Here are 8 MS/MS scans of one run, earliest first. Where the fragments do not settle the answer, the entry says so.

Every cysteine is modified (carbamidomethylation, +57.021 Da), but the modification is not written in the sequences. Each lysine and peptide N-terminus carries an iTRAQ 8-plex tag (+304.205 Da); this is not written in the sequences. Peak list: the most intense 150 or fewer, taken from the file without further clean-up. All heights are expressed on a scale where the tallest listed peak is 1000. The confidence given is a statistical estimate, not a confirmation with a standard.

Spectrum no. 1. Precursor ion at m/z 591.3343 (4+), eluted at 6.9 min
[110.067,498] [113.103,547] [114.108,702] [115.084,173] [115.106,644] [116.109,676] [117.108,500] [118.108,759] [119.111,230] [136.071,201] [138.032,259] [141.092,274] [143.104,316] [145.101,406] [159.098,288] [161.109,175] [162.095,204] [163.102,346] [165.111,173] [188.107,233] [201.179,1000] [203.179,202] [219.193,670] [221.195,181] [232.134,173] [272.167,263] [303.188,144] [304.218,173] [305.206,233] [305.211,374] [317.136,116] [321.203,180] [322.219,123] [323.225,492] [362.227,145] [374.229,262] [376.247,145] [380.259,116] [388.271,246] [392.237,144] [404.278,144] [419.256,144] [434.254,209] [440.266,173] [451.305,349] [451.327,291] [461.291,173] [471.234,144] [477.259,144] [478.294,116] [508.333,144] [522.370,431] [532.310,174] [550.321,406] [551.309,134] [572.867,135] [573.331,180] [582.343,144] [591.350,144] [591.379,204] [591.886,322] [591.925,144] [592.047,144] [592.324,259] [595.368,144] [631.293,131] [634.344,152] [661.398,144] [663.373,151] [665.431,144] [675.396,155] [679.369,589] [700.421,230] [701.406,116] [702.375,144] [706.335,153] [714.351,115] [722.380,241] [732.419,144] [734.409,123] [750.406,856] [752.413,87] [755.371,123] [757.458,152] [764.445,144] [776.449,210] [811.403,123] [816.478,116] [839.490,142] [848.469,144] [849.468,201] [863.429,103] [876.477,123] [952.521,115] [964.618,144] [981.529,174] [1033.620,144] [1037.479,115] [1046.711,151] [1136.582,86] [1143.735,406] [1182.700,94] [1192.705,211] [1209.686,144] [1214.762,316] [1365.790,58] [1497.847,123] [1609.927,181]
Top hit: STGEAVNNAAPRPTAVAK
Reliability: 0.90
Calculated mass: 2361.3226 Da
Mass error: -6.1 ppm
Protein's organism: Arachis hypogaea
Interpreted peaks: 113.103: reporter | 114.108: reporter | 115.106: reporter | 116.109: reporter | 117.108: reporter | 118.108: reporter | 119.111: reporter | 451.327: y1 | 522.370: y2 | 532.310: b3-H2O | 550.321: b3 | 591.350: parent^4 | 679.369: b4 | 700.421: y11^2 | 750.406: b5 | 757.458: y12^2 | 849.468: b6 | 1143.735: y8 | 1214.762: y9

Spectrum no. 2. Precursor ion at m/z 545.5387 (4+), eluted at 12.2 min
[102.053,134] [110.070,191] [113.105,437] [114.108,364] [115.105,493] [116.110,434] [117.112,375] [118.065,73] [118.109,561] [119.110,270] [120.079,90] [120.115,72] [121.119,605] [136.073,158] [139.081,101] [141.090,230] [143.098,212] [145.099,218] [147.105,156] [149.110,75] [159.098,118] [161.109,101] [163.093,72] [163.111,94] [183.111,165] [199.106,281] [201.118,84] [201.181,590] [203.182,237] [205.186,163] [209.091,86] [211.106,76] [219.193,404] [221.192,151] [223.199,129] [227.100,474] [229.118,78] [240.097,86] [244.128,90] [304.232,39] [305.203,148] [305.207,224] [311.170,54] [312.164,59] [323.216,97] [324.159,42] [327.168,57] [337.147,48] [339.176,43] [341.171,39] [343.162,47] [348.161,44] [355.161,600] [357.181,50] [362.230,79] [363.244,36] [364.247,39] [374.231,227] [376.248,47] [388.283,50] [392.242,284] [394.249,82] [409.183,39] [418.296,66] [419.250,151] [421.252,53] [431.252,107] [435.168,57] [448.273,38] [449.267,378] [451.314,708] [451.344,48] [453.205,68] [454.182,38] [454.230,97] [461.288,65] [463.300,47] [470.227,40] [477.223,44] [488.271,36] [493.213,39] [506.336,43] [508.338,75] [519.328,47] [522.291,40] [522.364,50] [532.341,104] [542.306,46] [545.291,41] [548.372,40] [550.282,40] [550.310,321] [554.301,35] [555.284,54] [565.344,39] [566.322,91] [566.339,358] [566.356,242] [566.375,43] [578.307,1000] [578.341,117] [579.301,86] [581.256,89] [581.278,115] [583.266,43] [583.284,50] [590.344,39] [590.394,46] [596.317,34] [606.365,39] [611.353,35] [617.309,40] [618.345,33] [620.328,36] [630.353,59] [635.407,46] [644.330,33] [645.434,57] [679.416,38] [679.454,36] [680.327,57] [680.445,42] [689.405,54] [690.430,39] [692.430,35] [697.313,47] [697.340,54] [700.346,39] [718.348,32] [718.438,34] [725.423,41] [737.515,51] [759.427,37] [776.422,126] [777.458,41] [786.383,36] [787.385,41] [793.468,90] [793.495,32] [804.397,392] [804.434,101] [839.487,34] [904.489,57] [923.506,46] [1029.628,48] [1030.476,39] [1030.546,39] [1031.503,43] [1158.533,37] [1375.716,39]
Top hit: SGEPEPEQVENLDK
Reliability: 0.99
Calculated mass: 2178.1266 Da
Mass error: -0.4 ppm
Interpreted peaks: 102.053: imm(E) | 113.105: reporter | 114.108: reporter | 115.105: reporter | 116.110: reporter | 117.112: reporter | 118.109: reporter | 119.110: reporter | 120.115: reporter | 121.119: reporter | 337.147: int. PEQ-H2O | 343.162: int. VEN | 355.161: int. PEQ | 364.247: a1 | 392.242: b1 | 431.252: b2-H2O | 449.267: b2 | 451.314: y1 | 454.230: int. PEQV | 550.310: a3 | 566.322: y7-H2O^2 | 566.339: y2 | 578.307: b3 | 581.256: int. PEPEQ | 583.266: int. PEQVE | 679.416: y3 | 697.313: int. PEQVEN | 786.383: b5-H2O | 793.468: y4 | 804.397: b5 | 904.489: y5-H2O | 1158.533: b8 | 1375.716: y9

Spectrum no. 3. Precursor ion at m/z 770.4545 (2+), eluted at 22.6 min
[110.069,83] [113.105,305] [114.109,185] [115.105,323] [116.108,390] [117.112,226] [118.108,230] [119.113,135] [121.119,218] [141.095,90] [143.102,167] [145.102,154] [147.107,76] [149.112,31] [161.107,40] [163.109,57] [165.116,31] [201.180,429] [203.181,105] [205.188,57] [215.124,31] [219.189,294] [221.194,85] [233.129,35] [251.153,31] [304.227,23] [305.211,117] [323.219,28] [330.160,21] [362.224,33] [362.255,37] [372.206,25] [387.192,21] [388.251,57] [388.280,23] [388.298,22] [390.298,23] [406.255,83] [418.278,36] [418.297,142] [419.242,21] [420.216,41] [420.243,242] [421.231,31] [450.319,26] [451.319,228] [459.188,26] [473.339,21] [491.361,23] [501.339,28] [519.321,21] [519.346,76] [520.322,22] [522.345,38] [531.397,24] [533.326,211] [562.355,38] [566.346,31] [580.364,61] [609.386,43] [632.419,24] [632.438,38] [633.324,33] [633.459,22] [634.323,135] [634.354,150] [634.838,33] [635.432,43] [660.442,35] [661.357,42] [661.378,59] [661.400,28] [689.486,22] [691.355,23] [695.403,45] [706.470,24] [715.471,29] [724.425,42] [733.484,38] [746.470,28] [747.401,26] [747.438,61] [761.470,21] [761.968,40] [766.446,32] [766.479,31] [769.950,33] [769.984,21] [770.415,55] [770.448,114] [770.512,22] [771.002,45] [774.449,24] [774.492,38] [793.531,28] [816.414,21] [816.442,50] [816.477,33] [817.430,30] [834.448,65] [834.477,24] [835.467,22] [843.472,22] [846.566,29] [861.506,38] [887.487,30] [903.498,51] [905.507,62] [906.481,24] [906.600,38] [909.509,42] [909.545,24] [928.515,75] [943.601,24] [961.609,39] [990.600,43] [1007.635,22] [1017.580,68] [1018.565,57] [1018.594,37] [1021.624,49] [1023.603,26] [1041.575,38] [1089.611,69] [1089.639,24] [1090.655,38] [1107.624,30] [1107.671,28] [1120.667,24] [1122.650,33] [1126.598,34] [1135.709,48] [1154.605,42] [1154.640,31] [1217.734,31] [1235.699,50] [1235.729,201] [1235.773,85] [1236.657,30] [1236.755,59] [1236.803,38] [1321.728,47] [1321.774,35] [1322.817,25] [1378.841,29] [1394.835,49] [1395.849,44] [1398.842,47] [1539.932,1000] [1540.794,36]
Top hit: DVDLSALAK
Reliability: 0.90
Calculated mass: 1538.9129 Da
Mass error: -12.0 ppm
Protein's organism: Arachis hypogaea
Interpreted peaks: 113.105: reporter | 114.109: reporter | 115.105: reporter | 116.108: reporter | 117.112: reporter | 118.108: reporter | 119.113: reporter | 121.119: reporter | 305.211: whole tag | 388.251: y5-H2O^2 | 420.243: b1 | 451.319: y1 | 522.345: y2 | 634.323: b3 | 635.432: y3 | 706.470: y4 | 761.470: parent-H2O^2 | 816.442: b5-H2O | 834.448: b5 | 887.487: b6-H2O | 906.600: y6 | 1018.565: b7 | 1021.624: y7 | 1089.611: b8 | 1120.667: y8

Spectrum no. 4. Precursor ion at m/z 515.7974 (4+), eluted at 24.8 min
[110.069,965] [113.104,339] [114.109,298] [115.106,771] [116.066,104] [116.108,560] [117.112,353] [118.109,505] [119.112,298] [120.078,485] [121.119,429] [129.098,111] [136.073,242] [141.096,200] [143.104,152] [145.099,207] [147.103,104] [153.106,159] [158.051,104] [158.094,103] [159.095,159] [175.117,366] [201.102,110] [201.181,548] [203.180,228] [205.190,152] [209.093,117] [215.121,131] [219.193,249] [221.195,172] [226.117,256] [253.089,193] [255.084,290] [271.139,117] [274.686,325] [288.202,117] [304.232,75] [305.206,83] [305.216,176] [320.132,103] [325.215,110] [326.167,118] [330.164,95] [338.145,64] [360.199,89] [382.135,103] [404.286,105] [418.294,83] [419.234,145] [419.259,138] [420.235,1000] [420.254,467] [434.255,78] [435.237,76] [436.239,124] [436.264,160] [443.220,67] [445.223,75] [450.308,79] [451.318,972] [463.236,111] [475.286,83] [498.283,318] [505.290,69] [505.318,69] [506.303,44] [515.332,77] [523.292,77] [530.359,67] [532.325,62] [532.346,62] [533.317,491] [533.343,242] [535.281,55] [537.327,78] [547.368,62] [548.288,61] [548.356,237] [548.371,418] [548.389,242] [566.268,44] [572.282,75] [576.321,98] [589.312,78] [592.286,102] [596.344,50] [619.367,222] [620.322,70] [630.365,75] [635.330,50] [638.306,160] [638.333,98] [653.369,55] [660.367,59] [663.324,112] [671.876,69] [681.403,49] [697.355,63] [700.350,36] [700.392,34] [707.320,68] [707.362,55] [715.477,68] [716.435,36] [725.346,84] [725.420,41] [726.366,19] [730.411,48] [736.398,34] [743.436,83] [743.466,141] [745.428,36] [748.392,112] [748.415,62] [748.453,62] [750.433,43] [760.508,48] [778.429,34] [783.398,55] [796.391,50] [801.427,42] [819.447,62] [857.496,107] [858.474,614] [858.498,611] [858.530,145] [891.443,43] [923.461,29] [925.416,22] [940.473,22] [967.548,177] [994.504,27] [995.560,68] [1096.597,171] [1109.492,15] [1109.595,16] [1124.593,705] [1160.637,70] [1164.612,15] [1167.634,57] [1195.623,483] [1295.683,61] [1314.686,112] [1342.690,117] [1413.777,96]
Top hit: DIPLDHEAFAVPK
Reliability: 0.99
Calculated mass: 2059.1563 Da
Mass error: +2.0 ppm
Protein's organism: Arachis hypogaea
Interpreted peaks: 110.069: imm(H) | 113.104: reporter | 114.109: reporter | 115.106: reporter | 116.108: reporter | 117.112: reporter | 118.109: reporter | 119.112: reporter | 121.119: reporter | 274.686: y2^2 | 338.145: int. HEA | 382.135: int. DHE | 420.235: b1 | 451.318: y1 | 498.283: b6^2 | 530.359: y2-H2O | 533.317: b2 | 548.371: y2 | 589.312: b8-H2O^2 | 630.365: b3 | 707.362: b10^2 | 743.466: b4 | 858.498: b5 | 967.548: a6 | 995.560: b6 | 1096.597: a7 | 1124.593: b7 | 1167.634: a8 | 1195.623: b8 | 1342.690: b9 | 1413.777: y10-NH3

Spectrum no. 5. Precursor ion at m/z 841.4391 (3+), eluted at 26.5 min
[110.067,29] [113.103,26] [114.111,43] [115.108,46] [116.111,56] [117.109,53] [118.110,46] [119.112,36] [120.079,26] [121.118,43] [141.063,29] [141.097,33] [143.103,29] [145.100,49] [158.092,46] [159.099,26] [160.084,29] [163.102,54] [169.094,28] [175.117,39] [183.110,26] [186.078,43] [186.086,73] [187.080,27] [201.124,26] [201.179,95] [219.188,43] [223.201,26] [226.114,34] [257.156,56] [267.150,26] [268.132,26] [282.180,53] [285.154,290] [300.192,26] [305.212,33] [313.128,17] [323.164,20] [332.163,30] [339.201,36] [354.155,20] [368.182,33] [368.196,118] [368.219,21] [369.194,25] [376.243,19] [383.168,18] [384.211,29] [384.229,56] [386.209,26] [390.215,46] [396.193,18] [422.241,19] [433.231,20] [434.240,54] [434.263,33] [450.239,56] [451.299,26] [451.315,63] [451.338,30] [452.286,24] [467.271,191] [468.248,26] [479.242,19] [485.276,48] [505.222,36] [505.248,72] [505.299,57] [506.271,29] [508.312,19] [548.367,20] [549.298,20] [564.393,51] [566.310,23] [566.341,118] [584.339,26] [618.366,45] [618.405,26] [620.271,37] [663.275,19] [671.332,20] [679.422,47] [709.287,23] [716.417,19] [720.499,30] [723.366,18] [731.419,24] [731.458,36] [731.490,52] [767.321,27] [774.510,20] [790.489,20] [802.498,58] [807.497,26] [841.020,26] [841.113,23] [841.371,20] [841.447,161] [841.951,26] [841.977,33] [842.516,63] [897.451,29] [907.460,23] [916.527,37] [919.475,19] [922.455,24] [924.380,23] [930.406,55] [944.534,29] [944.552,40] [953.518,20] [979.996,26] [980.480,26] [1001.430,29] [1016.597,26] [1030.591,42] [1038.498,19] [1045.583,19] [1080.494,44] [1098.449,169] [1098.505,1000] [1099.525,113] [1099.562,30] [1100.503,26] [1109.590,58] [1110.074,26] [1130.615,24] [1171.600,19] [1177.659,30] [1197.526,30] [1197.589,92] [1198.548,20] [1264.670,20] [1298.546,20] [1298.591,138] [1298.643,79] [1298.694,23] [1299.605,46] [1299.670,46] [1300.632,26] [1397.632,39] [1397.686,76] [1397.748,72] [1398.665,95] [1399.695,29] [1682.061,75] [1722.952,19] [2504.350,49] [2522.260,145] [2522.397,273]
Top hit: EALLANNFSQDAHQDIK
Reliability: 0.90
Calculated mass: 2521.3386 Da
Mass error: -17.1 ppm
Interpreted peaks: 113.103: reporter | 114.111: reporter | 115.108: reporter | 116.111: reporter | 117.109: reporter | 118.110: reporter | 119.112: reporter | 121.118: reporter | 305.212: whole tag | 434.263: b1 | 451.315: y1 | 505.299: b2 | 564.393: y2 | 618.366: b3 | 679.422: y3 | 731.458: b4 | 774.510: a5 | 802.498: b5 | 807.497: y4 | 916.527: b6 | 922.455: b14^2 | 944.552: y5 | 979.996: b15^2 | 1030.591: b7 | 1130.615: y7 | 1177.659: b8 | 1264.670: b9

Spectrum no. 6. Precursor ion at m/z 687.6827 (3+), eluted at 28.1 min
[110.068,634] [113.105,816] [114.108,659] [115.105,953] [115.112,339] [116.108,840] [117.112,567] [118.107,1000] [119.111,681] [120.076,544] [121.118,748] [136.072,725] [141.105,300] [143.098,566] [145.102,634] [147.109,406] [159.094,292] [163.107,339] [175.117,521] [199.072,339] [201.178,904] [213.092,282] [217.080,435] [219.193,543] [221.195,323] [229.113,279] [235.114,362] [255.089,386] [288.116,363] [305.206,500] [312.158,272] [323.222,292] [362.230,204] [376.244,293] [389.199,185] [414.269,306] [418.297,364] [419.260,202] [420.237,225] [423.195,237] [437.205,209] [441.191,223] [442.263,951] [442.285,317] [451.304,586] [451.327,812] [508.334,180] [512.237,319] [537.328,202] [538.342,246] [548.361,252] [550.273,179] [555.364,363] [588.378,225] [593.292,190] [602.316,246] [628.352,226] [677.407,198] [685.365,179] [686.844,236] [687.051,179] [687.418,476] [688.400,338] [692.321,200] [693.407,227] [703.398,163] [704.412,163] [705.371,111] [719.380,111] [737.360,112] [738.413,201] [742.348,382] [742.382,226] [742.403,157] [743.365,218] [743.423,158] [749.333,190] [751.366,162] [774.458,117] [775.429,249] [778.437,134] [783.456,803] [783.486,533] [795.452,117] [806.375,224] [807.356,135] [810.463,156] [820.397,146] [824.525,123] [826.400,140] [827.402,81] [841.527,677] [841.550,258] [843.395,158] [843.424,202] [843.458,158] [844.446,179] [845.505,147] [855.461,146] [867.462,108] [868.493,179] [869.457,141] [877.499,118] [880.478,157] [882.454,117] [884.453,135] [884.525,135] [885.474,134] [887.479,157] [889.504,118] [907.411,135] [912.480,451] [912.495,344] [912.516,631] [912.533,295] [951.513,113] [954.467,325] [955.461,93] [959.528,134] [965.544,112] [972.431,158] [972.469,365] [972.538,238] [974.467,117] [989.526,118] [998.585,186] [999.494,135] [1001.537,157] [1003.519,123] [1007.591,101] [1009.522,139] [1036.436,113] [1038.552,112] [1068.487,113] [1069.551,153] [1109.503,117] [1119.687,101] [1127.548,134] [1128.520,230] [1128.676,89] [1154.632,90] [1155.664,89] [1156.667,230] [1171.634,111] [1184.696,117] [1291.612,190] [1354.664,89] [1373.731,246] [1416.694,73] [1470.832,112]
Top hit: HILDEIETGGPAAM[Oxidation]MR
Reliability: 0.50
Not ruled out: HILDEIETGGPAAMM[Oxidation]R (confidence 0.45)
The peaks do not settle the modification site.
Protein's organism: Arachis hypogaea
Interpreted peaks, assuming the first: 110.068: imm(H) | 113.105: reporter | 114.108: reporter | 115.105: reporter | 115.112: reporter | 116.108: reporter | 117.112: reporter | 118.107: reporter | 119.111: reporter | 121.118: reporter | 175.117: y1 | 389.199: y3-CH4SO | 414.269: a1 | 442.263: b1 | 555.364: b2 | 628.352: b8^2 | 685.365: b10^2 | 692.321: y6 | 749.333: y7 | 783.456: b4 | 806.375: y8 | 869.457: b14-H2O^2 | 907.411: y9 | 912.516: b5 | 1007.591: b6-H2O | 1036.436: y10 | 1154.632: b7

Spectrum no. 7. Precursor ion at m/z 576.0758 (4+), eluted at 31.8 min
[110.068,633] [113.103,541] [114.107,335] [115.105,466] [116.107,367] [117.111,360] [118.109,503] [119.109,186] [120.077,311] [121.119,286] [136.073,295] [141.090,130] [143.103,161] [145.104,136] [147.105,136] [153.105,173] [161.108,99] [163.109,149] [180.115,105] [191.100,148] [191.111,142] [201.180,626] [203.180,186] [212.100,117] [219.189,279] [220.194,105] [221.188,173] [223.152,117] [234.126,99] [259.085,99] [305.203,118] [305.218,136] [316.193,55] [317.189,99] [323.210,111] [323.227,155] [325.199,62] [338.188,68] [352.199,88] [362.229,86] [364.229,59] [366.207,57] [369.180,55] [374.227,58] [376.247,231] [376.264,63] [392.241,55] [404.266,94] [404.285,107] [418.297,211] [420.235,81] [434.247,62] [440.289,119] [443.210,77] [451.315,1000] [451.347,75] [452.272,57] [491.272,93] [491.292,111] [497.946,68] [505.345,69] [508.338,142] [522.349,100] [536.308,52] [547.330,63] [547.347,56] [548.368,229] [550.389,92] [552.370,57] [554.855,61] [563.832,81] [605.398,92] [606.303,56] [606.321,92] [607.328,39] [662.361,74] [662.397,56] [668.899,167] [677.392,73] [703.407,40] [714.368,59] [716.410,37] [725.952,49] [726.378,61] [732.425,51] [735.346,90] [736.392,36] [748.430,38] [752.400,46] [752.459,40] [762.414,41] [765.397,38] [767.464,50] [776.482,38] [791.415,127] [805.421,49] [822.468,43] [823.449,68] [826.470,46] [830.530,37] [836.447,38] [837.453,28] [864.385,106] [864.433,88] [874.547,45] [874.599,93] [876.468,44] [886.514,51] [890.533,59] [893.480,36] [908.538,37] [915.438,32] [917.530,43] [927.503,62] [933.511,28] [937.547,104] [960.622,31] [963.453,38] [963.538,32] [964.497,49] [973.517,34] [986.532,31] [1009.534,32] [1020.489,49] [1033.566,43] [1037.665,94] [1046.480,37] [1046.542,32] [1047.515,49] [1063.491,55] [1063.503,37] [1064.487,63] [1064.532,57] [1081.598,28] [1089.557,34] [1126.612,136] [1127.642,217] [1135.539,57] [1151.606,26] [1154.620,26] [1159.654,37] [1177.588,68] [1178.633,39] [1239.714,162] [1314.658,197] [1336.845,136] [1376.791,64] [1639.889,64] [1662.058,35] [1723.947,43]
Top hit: ADDEEVTIHIPNLVK
Reliability: 0.99
Calculated mass: 2300.2837 Da
Mass error: -4.2 ppm
Protein's organism: Arachis hypogaea
Interpreted peaks: 113.103: reporter | 114.107: reporter | 115.105: reporter | 116.107: reporter | 117.111: reporter | 118.109: reporter | 119.109: reporter | 121.119: reporter | 376.247: b1 | 451.315: y1 | 491.272: b2 | 550.389: y2 | 606.303: b3 | 714.368: b10^2 | 735.346: b4 | 864.385: b5 | 874.547: y5 | 876.468: b13^2 | 963.453: b6 | 963.538: y14^2 | 1046.480: b7-H2O | 1064.487: b7 | 1177.588: b8 | 1314.658: b9

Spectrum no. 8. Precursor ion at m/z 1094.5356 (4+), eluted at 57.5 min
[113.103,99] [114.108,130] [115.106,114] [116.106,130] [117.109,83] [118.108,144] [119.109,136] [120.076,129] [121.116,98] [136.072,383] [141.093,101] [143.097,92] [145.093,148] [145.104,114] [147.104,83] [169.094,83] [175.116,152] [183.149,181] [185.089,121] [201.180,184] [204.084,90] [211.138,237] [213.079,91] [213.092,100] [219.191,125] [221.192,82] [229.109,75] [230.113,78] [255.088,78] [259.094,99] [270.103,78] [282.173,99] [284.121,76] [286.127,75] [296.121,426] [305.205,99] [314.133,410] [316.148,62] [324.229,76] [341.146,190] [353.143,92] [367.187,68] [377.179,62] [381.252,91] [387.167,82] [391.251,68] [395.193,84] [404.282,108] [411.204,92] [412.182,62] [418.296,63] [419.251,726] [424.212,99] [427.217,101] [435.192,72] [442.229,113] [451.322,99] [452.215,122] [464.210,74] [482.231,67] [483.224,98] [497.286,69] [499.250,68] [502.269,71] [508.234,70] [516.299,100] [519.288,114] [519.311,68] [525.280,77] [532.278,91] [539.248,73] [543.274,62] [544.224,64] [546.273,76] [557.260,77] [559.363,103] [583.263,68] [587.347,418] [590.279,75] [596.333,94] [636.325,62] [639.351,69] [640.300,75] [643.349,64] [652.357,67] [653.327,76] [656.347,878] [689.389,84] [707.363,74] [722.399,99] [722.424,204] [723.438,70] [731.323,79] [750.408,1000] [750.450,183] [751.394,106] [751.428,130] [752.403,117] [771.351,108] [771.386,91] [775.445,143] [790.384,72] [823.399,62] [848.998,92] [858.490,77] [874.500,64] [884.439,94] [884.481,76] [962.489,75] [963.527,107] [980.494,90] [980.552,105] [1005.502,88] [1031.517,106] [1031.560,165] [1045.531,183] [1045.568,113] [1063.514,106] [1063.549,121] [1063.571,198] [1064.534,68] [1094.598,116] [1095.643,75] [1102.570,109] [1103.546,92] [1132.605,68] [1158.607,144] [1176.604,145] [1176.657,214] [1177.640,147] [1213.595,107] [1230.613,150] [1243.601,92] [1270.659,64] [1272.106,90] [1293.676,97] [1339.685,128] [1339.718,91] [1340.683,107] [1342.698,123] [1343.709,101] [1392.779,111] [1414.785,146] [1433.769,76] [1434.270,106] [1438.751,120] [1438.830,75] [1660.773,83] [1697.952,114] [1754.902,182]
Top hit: NPAYPDTLYVAPLIGPDTVSTMPDQALQAFIDHGTVSR
Reliability: 0.90
Calculated mass: 4374.2149 Da
Mass error: -23.2 ppm
Protein's organism: Arachis hypogaea
Interpreted peaks: 113.103: reporter | 114.108: reporter | 115.106: reporter | 116.106: reporter | 117.109: reporter | 118.108: reporter | 119.109: reporter | 121.116: reporter | 175.116: y1 | 314.133: int. PDT | 316.148: int. DTV | 324.229: int. PLI | 341.146: int. PDQ | 377.179: y7-H2O^2 | 381.252: int. VAPL | 412.182: int. PDQA | 419.251: b1 | 427.217: int. PDTL | 502.269: y5-NH3 | 516.299: b2 | 519.288: y5 | 543.274: y10-NH3^2 | 587.347: b3 | 590.279: int. PDTLY | 653.327: int. PDQALQ | 656.347: y6 | 750.408: b4 | 771.386: y7 | 962.489: b6 | 1031.517: y9 | 1045.531: b7-H2O | 1063.549: b7 | 1102.570: y10 | 1158.607: b8-H2O | 1176.604: b8 | 1213.595: y11-NH3 | 1230.613: y11 | 1243.601: y23^2 | 1272.106: y24^2 | 1339.685: b9 | 1340.683: b9 13C | 1438.751: b10 | 1754.902: y16

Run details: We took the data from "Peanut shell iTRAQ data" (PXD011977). This sample is of Arachis hypogaea origin. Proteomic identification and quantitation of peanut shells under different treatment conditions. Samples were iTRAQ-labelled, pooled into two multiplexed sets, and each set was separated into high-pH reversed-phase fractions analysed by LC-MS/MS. Recorded for this sample: run type: fraction series; material: shell; extract: high-pH reversed-phase peptide fraction; itraq channels: mixed treatment conditions. Protease used: trypsin. Spectra were acquired on TripleTOF 5600.